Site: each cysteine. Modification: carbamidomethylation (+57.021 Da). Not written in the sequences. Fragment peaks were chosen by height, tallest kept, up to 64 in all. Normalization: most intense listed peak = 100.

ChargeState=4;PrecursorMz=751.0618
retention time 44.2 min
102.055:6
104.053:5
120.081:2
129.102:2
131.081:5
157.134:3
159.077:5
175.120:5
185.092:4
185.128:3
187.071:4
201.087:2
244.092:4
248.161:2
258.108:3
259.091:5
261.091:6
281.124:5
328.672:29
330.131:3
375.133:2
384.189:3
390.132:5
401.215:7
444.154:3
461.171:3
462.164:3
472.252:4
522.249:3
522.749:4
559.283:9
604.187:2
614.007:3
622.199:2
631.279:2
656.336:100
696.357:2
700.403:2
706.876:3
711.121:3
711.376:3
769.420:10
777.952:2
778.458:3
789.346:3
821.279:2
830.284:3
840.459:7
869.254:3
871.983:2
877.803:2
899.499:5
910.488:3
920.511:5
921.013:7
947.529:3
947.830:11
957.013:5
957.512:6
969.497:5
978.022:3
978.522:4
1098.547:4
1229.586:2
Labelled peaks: 175.120 -> y1 +R | 401.215 -> y3 +PE | 472.252 -> y4 +A | 559.283 -> y5 +S | 656.336 -> y6 +P | 328.672 -> y6(2+) | 769.420 -> y7 +L | 840.459 -> y8 +A | 969.497 -> y9 +E | 1098.547 -> y10 +E | 1229.586 -> y11 +M | 187.071 -> b2 +EG | 244.092 -> b3 +G | 375.133 -> b4 +M | 462.164 -> b5 +S | 622.199 -> b6 +C | 869.254 -> b8 +SC | 384.189 -> y3-17 | 444.154 -> b5-18 | 604.187 -> b6-18 | 102.055 -> a1 | 159.077 -> a2 | 157.134 -> AL-28 internal | 185.092 -> PS internal | 185.128 -> AL internal | 201.087 -> EA internal | 258.108 -> GEA internal | 259.091 -> EE internal | 261.091 -> ME internal | 330.131 -> EEA internal | 390.132 -> MEE internal | 461.171 -> MEEA internal | 104.053 -> M immonium
Likeliest peptide: EGGMSCSCSSGSGEASAGLMEEALPSAPER (prob. 0.99)
PTMs: only the fixed ones
Chemical formula: C116H189N35O50S4
Monoisotopic mass: 3000.2205 Da
Mass error: -0.8 ppm
Matched intensity: 70%
Bonds covered: 16 of 29
Taxon: Homo sapiens

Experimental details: The sample material stems from Homo sapiens. The proteins were cleaved with trypsin. Fragmentation | HCD.